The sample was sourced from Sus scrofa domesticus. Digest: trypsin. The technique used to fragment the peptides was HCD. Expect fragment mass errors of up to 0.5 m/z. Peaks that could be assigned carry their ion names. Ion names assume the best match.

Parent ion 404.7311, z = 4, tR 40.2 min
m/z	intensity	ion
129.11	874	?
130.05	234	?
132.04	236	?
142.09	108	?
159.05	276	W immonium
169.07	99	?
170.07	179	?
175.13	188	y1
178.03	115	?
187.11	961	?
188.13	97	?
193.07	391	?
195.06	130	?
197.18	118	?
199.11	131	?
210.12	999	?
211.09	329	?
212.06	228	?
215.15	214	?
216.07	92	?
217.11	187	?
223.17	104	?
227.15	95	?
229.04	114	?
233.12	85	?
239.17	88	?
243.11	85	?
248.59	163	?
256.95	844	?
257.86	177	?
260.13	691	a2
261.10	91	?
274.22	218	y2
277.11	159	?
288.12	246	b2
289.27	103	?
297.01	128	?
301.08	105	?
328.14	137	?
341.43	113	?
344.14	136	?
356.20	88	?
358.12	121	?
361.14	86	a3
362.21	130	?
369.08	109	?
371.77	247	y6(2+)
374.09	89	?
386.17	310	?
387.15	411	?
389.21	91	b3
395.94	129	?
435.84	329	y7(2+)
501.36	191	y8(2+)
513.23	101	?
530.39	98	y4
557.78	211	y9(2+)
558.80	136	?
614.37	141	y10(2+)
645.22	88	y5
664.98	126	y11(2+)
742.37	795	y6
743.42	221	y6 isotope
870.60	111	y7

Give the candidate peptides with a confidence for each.
TWTILMKPDQKVR (99%)

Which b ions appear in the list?
b2 and b3.

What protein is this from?
Major seminal plasma glycoprotein PSP-II (P35496), residues 52 to 64; number of other genes with the same peptide: 3.